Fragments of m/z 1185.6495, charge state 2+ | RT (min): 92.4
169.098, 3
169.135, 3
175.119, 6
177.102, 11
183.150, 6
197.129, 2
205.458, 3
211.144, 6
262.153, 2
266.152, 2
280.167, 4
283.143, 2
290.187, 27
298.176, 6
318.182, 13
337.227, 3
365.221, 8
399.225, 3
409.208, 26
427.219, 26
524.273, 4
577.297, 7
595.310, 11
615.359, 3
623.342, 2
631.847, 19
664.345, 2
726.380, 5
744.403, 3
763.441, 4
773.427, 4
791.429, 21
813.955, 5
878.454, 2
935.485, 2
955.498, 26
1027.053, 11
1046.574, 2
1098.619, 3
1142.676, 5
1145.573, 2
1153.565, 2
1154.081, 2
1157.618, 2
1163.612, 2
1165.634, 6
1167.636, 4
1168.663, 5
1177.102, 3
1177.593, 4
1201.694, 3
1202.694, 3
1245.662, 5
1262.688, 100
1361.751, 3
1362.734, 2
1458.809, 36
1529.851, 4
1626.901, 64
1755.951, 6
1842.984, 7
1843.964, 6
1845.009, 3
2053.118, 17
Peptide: (cam)-FIPLSEPAPVPPIPNEQQLAR 0.70
Interpreted peaks:
internal PA: 169.098
internal PV-CO: 169.135
y1: 175.119
a1: 177.102
internal IP-CO: 183.150
internal PV: 197.129
internal IP: 211.144
internal PAP: 266.152
internal PLS-H2O: 280.167
a2: 290.187
internal PLS: 298.176
b2: 318.182
internal PAPV: 365.221
internal PLSE: 427.219
internal PLSEP: 524.273
internal PLSEPA: 595.310
b5: 615.359
y11-NH3++: 623.342
y11++: 631.847
b6-H2O: 726.380
b6: 744.403
y15++: 813.955
y8: 955.498
y19++: 1027.053
y10: 1165.634
y11-NH3: 1245.662
y11: 1262.688
y12: 1361.751
y13: 1458.809
y14: 1529.851
b15: 1626.901
b16: 1755.951
y17: 1842.984
y19: 2053.118

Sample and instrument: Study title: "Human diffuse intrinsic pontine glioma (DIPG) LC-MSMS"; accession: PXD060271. Origin (species): Homo sapiens. Peptides were generated by digestion with trypsin. Spectra from Q Exactive HF, fragmentation method HCD.